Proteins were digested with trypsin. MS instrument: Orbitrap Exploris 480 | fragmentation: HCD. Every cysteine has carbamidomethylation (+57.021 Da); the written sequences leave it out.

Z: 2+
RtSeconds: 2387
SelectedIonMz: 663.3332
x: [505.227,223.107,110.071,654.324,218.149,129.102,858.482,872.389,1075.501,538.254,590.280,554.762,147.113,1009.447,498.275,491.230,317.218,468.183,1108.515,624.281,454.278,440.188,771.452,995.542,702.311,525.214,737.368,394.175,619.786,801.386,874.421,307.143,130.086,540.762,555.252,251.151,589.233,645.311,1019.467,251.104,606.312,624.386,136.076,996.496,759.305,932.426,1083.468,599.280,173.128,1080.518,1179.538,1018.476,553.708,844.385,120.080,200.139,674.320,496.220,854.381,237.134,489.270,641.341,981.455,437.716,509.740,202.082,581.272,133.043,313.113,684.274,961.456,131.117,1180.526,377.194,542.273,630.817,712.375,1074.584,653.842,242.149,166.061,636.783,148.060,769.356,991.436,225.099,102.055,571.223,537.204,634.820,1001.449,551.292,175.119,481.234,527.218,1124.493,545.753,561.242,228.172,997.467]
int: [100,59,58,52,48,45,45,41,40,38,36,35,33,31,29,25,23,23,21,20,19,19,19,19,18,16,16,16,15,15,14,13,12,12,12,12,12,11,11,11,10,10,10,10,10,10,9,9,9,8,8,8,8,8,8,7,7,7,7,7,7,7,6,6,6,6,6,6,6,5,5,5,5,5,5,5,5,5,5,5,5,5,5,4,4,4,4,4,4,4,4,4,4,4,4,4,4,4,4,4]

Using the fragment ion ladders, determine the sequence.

Precursor (2+) at m/z 663.3332: neutral mass 1324.652 Da.

y ions in order from the C-terminus, measured from water plus a proton (19.018):
y1 147.113: +128.095 = K
y2 218.149: +71.036 = A
y3 317.218: +99.069 = V
y4 454.278: +137.060 = H
y6 624.386: +170.108 = a gap (could be A + V, or G + L/I, in either order)
y7 771.452: +147.066 = F
y8 858.482: +87.030 = S
y9 995.542: +137.060 = H
Last y ion to MH+: 330.12 = a gap, not read here

b fragments, read from the N-terminus, starting with one proton (1.007):
b? 202.082: +201.075 = a gap (could be N + S, in either order)
b? 468.183: +266.101 = a gap (could be E + H, in either order)
b? 759.305: +291.122 = a gap (could be Q + Y, in either order)
b? 872.389: +113.084 = L/I
b? 1009.447: +137.058 = H
b? 1108.515: +99.068 = V
Gap between the last b ion and the whole peptide (MH+, less water): 199.13 = a gap (could be A + K, in either order)

Joining the ladders at b 202.082 and y 995.542: 129.04 = E
Joining the ladders at b 759.305 and y 624.386: 57.02 = G

Reading, N- to C-terminus: <gap 201.075>EHSFGLHVAK (unresolved stretches are given as masses). I and L are not distinguished.

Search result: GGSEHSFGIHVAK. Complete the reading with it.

Gap 201.075 -> GGS (201.075)
Its calculated mass is 1324.652 Da, and the precursor gives 1324.652.

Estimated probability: 0.99
Ions assigned: 102.06 [Imm-E]; 110.07 [Imm-H]; 120.08 [Imm-F]; 129.10 [y1-H2O]; 130.09 [y1-NH3]; 147.11 [y1]; 200.14 [y2-H2O]; 202.08 [b3]; 218.15 [y2]; 225.10 [int(HS)]; 237.13 [int(HV)]; 251.15 [int(IH)]; 313.11 [b4-H2O]; 317.22 [y3]; 440.19 [a5]; 454.28 [y4]; 468.18 [b5]; 489.27 [y9-H2O^2+]; 496.22 [b10-H2O^2+]; 498.28 [y9^2+]; 505.23 [b10^2+]; 537.20 [b6-H2O]; 545.75 [b11-H2O^2+]; 554.76 [b11^2+]; 581.27 [b12-H2O^2+]; 590.28 [b12^2+]; 606.31 [y11^2+]; 624.39 [y6]; 634.82 [y12^2+]; 654.32 [precursor-H2O^2+]; 684.27 [b7-H2O]; 759.31 [b8]; 771.45 [y7]; 854.38 [b9-H2O]; 858.48 [y8]; 872.39 [b9]; 981.46 [a10]; 991.44 [b10-H2O]; 995.54 [y9]; 1009.45 [b10]; 1080.52 [a11]; 1108.52 [b11]
Likely interfering peptide: SYGGSHIVMSCK [z=2] - 251.10 [b2]; 307.14 [y2]; 394.18 [y3]; 525.21 [y4]; 589.23 [b6]; 624.28 [y5]; 737.37 [y6]; 801.39 [b8]; 874.42 [y7]; 932.43 [b9]; 961.46 [y8]; 1018.48 [y9]; 1075.50 [y10]